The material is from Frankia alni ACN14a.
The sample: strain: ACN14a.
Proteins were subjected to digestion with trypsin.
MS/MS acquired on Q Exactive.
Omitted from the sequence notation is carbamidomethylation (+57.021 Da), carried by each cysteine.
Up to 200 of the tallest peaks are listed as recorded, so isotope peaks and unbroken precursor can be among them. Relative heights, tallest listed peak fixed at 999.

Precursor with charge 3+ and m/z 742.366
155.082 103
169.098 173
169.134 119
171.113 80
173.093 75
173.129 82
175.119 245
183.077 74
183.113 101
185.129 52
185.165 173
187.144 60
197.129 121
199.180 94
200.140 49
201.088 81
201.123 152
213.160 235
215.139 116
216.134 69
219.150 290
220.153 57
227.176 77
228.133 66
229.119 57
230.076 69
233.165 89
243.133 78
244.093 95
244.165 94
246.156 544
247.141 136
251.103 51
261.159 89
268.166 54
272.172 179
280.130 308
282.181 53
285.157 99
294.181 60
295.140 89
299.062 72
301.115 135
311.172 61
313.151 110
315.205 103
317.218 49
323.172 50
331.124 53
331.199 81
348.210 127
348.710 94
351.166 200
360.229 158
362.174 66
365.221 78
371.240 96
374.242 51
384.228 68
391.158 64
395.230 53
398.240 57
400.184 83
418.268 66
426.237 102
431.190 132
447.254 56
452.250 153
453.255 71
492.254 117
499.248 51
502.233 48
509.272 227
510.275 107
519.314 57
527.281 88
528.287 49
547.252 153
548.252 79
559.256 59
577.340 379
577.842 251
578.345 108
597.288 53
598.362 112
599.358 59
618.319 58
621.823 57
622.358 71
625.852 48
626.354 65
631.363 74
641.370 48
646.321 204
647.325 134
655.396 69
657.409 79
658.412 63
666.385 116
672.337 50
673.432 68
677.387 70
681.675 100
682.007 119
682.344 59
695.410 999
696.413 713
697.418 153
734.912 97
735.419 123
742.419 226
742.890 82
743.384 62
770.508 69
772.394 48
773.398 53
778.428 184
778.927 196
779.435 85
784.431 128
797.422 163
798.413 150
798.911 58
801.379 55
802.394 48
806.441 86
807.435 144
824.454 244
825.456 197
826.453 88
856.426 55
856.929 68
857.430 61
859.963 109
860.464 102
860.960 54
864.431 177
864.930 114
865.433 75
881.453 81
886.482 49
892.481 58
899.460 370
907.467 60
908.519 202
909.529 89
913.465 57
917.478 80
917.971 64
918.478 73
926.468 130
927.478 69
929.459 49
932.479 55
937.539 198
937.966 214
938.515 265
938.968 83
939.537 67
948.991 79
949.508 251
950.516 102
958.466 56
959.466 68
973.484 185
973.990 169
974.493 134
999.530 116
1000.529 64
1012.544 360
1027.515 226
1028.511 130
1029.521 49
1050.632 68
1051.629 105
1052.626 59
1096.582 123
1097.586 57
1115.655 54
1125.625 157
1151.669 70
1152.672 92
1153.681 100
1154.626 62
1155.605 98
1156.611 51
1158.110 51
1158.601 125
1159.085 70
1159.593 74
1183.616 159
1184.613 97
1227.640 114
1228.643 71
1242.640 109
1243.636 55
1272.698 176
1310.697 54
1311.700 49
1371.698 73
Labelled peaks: y3 +GIK (317.218); y4 +T (418.268); y5 +T (519.314); y6 +F (666.385); y7 +M (797.422); y8 +E (926.468); y9 +T (1027.515); y10 +K (1155.605); y11 +S (1242.640); y11^2+ (621.823); y15^2+ (864.431); y16^2+ +F (937.966); y17^2+ +A (973.484); y18^3+ +P (681.675); b2 +[-17.0265]-QA (183.077); b3 +P (280.130); b4 +A (351.166); y4-17^2+ (201.123); y16-17^2+ (929.459); a2 (155.082); a4 (323.172); y18^3+ M+1 (682.007); y18^3+ M+2 (682.344); y15^2+ M+1 (864.930); y15^2+ M+2 (865.433); y8 M+1 (927.478); y17^2+ M+1 (973.990); y17^2+ M+2 (974.493); y9 M+1 (1028.511); y9 M+2 (1029.521); y10 M+1 (1156.611); y11 M+1 (1243.636)
Candidate sequences:
1. [-17.0265]-QAPAFDQLESKTEMFTTGIK	near certain, 99%
Modified residues: cyclisation to pyroglutamate on the N-terminus; Elemental formula: C99H153N23O33S; Bond coverage: 13 of 19; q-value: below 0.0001; Protein's organism: Frankia alni; Neutral mass: 2224.076 Da; Order taken from the database: Q1-A2, D6-E9, G18-K20
Probably co-isolated: VFDGGAVPTNLTLLEPPVASPK [z=3] - y2 (244.165); y3 (331.199); b3 (362.174); b6 (547.252); b7 (646.321); y7 (695.410); y8 (824.454); y9 (937.539); b10 (958.466); y11 (1151.669)